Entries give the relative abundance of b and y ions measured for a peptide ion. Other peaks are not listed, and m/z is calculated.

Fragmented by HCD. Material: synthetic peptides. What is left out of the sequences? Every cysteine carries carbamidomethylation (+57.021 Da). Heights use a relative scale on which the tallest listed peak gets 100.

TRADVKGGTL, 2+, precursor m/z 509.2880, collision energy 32
132.102: 11 y1,
233.150: 31 y2,
258.156: 9 b2,
290.171: 2 y3,
336.195: 3 b6++,
347.193: 3 y4,
364.706: 16 b7++,
393.217: 31 b8++,
443.741: 41 b9++,
444.220: 100 b4,
458.764: 3 y9++,
475.287: 14 y5,
543.289: 64 b5,
574.356: 23 y6,
671.383: 78 b6,
689.383: 3 y7,
728.405: 18 b7,
760.420: 14 y8,
785.426: 26 b8,
886.474: 3 b9

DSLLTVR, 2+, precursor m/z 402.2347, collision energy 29
175.119: 16 y1,
203.066: 16 b2,
274.187: 7 y2,
316.150: 6 b3,
375.235: 63 y3,
488.319: 100 y4,
601.403: 40 y5,
688.435: 2 y6

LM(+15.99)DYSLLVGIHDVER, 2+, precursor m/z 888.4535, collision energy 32
175.119: 15 y1,
261.127: 18 b2,
304.162: 4 y2,
376.154: 32 b3,
403.230: 16 y3,
518.257: 14 y4,
519.291: 2 y9++,
539.217: 7 b4,
575.833: 2 y10++,
619.349: 3 y11++,
626.249: 6 b5,
655.316: 31 y5,
700.880: 5 y12++,
739.333: 9 b6,
758.394: 3 y13++,
768.400: 13 y6,
825.421: 100 y7,
831.911: 4 y14++,
852.417: 5 b7,
924.490: 65 y8,
951.486: 2 b8,
1008.507: 2 b9,
1037.574: 55 y9,
1150.658: 26 y10,
1237.690: 35 y11,
1373.677: 2 b12,
1400.753: 8 y12,
1515.780: 25 y13

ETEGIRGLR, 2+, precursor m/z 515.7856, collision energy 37
175.119: 90 y1,
231.098: 25 b2,
251.166: 4 y4++,
288.203: 6 y2,
307.708: 3 y5++,
336.219: 100 y6++,
345.224: 57 y3,
360.140: 1 b3,
400.741: 13 y7++,
417.162: 3 b4,
451.264: 77 y8++,
501.326: 3 y4,
671.431: 3 y6,
686.347: 5 b6,
743.368: 8 b7,
800.474: 4 y7,
856.452: 11 b8

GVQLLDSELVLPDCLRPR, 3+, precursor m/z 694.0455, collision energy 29
157.097: 16 b2,
175.119: 5 y1,
272.172: 12 y2,
285.156: 53 b3,
351.197: 4 y5++,
398.240: 14 b4,
457.237: 7 y7++,
511.324: 5 b5,
513.779: 14 y8++,
563.313: 16 y9++,
619.856: 21 y10++,
684.377: 11 y11++,
701.388: 9 y5,
727.893: 48 y12++,
785.406: 100 y13++,
841.948: 93 y14++,
898.490: 84 y15++,
904.982: 9 b16++,
913.467: 6 y7,
953.509: 6 b17++,
962.520: 24 y16++,
1026.551: 5 y8

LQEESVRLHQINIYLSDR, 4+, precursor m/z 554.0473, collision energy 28
175.119: 12 y1,
242.150: 23 b2,
245.635: 3 y4++,
290.146: 3 y2,
327.166: 6 y5++,
371.193: 3 b3,
377.178: 44 y3,
383.708: 2 y6++,
407.551: 11 b10+++,
445.246: 5 b11+++,
483.260: 32 b12+++,
490.262: 100 y4,
500.235: 2 b4,
520.955: 4 b13+++,
546.793: 13 b9++,
561.301: 2 y9++,
571.985: 1 y14+++,
610.823: 30 b10++,
614.999: 3 y15+++,
653.325: 82 y5,
658.013: 43 y16+++,
667.365: 14 b11++,
686.373: 2 y11++,
700.699: 22 y17+++,
724.386: 86 b12++,
764.423: 2 y12++,
766.409: 17 y6,
780.928: 40 b13++,
842.437: 2 b7,
857.473: 3 y14++,
862.460: 5 b14++,
880.452: 29 y7,
921.995: 3 y15++,
955.521: 3 b8,
993.536: 5 y8,
1092.580: 4 b9

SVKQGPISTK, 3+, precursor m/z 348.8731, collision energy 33
147.113: 63 y1,
187.108: 15 b2,
248.160: 43 y2,
250.645: 2 b5++,
273.168: 9 y5++,
299.171: 5 b6++,
315.203: 1 b3,
335.193: 100 y3,
399.229: 2 b8++,
429.756: 10 y8++,
443.261: 3 b4,
448.277: 29 y4,
479.290: 3 y9++,
500.283: 33 b5,
545.329: 14 y5,
602.351: 32 y6,
730.409: 12 y7,
858.504: 1 y8

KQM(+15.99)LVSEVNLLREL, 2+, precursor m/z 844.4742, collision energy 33
132.102: 5 y1,
257.161: 18 b2,
404.196: 10 b3,
417.246: 17 y3,
517.280: 8 b4,
530.330: 14 y4,
579.813: 2 b10++,
616.349: 13 b5,
643.414: 7 y5,
703.381: 2 b6,
714.406: 6 b12++,
757.457: 23 y6,
778.927: 6 b13++,
780.427: 4 y13++,
832.423: 3 b7,
856.525: 26 y7,
931.492: 2 b8,
985.568: 19 y8,
1045.535: 2 b9,
1072.600: 100 y9,
1158.619: 2 b10,
1171.668: 51 y10,
1284.752: 34 y11,
1431.788: 10 y12

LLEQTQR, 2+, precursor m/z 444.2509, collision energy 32
175.119: 8 y1,
227.175: 13 b2,
303.178: 4 y2,
356.218: 1 b3,
387.709: 2 y6++,
404.225: 12 y3,
532.284: 28 y4,
661.326: 100 y5,
774.410: 30 y6

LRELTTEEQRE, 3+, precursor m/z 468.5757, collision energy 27
148.060: 7 y1,
270.192: 5 b2,
304.162: 11 y2,
307.187: 7 b5++,
396.180: 12 y6++,
399.235: 14 b3,
432.220: 51 y3,
512.319: 30 b4,
561.263: 100 y4,
613.367: 42 b5,
690.305: 75 y5,
714.414: 26 b6,
791.353: 33 y6,
843.457: 19 b7

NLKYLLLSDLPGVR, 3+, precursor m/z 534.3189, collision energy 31
175.119: 6 y1,
214.634: 17 y4++,
228.134: 4 b2,
271.176: 3 y5++,
331.209: 8 y3,
356.229: 3 b3,
373.234: 2 b6++,
428.262: 100 y4,
429.776: 1 b7++,
519.293: 5 b4,
541.346: 34 y5,
587.348: 2 b10++,
632.377: 24 b5,
656.373: 21 y6,
687.411: 1 y12++,
743.405: 51 y7,
745.461: 42 b6,
856.489: 12 y8,
858.545: 8 b7,
1060.604: 11 b9

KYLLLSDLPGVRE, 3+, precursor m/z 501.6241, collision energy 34
148.060: 1 y1,
279.156: 96 y5++,
292.166: 2 b2,
304.162: 1 y2,
335.698: 2 y6++,
403.230: 3 y3,
405.250: 6 b3,
460.251: 29 y4,
518.334: 16 b4,
557.304: 100 y5,
631.418: 8 b5,
670.388: 3 y6,
718.450: 2 b6,
785.415: 2 y7,
833.477: 27 b7,
872.447: 1 y8,
946.561: 3 b8

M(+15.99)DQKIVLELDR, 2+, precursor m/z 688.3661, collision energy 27
175.119: 33 y1,
391.128: 33 b3,
403.230: 33 y3,
532.273: 33 y4,
557.335: 50 y9++,
632.307: 33 b5,
645.357: 50 y5,
731.376: 17 b6,
744.425: 100 y6,
857.509: 100 y7,
985.604: 33 y8

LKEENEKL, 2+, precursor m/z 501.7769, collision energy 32
132.102: 10 y1,
242.186: 25 b2,
260.197: 25 y2,
371.229: 14 b3,
372.182: 5 b6++,
389.239: 5 y3,
436.230: 10 b7++,
445.235: 76 y7++,
500.271: 4 b4,
503.282: 12 y4,
614.314: 9 b5,
632.325: 17 y5,
743.357: 39 b6,
761.368: 100 y6,
871.452: 8 b7,
889.463: 34 y7